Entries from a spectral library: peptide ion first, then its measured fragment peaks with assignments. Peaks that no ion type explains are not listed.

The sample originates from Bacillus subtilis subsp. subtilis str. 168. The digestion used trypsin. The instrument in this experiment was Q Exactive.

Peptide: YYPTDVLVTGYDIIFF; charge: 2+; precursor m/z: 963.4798
120.081 999 immonium F
136.076 157 immonium Y
166.087 117 y1
171.113 39 PT-CO internal
199.108 18 PT internal
201.124 40 VT internal
213.160 19 VL internal
229.119 26 DI internal
233.165 98 IF-CO internal
261.160 71 IF internal
299.140 129 a2
313.155 376 y2
322.140 14 TGY internal
327.135 31 b2
336.120 66 GYD internal
342.205 26 DII internal
392.181 13 YDI internal
413.204 132 PTDV internal
421.208 15 VTGY internal
437.168 155 TGYD internal
449.204 40 GYDI internal
477.197 29 YPTD internal
526.287 101 PTDVL internal
625.355 100 PTDVLV internal
739.333 46 b6
852.414 69 b7
951.484 71 b8
1109.551 17 b10
1387.650 48 b12
Certainty: very high, 99%

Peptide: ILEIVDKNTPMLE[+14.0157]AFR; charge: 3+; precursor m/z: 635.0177
102.055 71 immonium E
120.081 151 immonium F
175.119 145 y1
199.110 59 TP internal
199.181 999 a2
201.105 69 PM-CO internal
215.102 41 VD internal
215.139 268 LE-CO internal
227.176 537 b2
229.099 41 PM internal
243.134 357 LE internal
244.130 173 DK internal
322.187 53 y2
343.196 59 VDK internal
356.218 333 b3
393.224 157 y3
536.285 241 y4
538.265 67 y9-NH3^2+
649.368 265 y5
780.411 95 y6
877.461 971 y7
978.518 201 y8
1075.530 79 y9-NH3
1092.551 386 y9
1220.650 58 y10
1335.677 181 y11
1658.849 110 y14-H2O
1676.862 130 y14
Certainty: high, 90%